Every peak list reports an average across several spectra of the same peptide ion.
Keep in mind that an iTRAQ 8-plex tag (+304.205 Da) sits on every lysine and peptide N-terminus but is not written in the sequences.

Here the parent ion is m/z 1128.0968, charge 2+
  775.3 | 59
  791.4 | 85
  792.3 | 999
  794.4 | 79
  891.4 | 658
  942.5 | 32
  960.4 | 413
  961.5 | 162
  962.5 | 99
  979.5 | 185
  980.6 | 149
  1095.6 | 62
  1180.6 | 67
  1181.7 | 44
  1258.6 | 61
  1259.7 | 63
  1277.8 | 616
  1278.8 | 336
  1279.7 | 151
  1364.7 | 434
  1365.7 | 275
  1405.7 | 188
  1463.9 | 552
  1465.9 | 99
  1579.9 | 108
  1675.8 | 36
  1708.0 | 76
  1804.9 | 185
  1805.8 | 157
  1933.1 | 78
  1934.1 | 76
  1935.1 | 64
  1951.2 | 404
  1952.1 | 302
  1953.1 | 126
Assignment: NEEDVSPSLEGLTEK
Certainty: high, 99%
Monoisotopic mass: 2254.1790 Da | Intensity explained: 70% | Bond coverage: 9 of 14 | Taxon: Arabidopsis thaliana | Residues whose order the peaks leave open: N1-E2, E3-D4, S8-L9, E10-G11, L12-T13
Explained peaks:
794.4: y4
980.6: y6
1180.6: y8
1277.8: y9
1364.7: y10
1463.9: y11
1708.0: y13
792.3: b4
891.4: b5
1675.8: b13
1804.9: b14
1259.7: y9-H2O
775.3: b4-NH3
960.4: b6-H2O
1258.6: b9-NH3
1181.7: y8 isotope
1278.8: y9 isotope
1365.7: y10 isotope
1805.8: b14 isotope

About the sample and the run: organism=Arabidopsis thaliana. The spectra were recorded with CID fragmentation. Fragment tolerance: 0.5 m/z.